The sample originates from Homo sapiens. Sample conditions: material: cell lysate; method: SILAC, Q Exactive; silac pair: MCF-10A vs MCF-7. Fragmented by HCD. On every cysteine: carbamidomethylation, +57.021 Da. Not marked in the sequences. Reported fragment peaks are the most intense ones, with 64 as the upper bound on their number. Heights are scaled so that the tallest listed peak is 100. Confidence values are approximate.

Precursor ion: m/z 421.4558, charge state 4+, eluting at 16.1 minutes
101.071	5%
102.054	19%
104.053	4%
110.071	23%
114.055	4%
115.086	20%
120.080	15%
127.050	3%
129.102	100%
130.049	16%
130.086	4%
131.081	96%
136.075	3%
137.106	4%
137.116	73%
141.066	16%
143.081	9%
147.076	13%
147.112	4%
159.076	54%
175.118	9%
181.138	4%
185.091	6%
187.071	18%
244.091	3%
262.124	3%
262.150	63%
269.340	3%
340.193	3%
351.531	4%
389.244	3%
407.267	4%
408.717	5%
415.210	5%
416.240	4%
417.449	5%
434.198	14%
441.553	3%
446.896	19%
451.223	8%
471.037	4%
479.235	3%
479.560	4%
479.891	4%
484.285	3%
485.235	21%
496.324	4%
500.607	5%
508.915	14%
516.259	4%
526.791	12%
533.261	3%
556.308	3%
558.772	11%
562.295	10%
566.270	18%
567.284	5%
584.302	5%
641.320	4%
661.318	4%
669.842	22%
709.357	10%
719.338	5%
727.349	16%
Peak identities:
175.118  y(1) +R
262.150  y(2) +S
434.198  y(4) +GD
562.295  y(5) +K
709.357  y(6) +F
526.791  y(9)^2 +SKK
351.531  y(9)^3
584.302  y(10)^2 +D
641.320  y(11)^2 +N
669.842  y(12)^2 +G
446.896  y(12)^3
727.349  y(13)^2 +N(deam)
485.235  y(13)^3
508.915  y(14)^3 +A
159.076  b(2) +SA
661.318  y(12)-17^2
141.066  b(2)-18
131.081  a(2)
115.086  int(AA-28)
143.081  int(AA)
187.071  int(AN(deam))
244.091  int(AN(deam)G)
120.080  immonium F
Putative peptide: SAAN(deam)GNDSKKFKGDSR
Reliability: 98%
Modifications: deamidation on N4 | Chemical formula: C68H111N23O27 | Share of listed intensity explained: 53% | Precursor neutral mass: 1681.794 Da | Order not shown by the fragments: S1-A2, S8-K10, G13-D14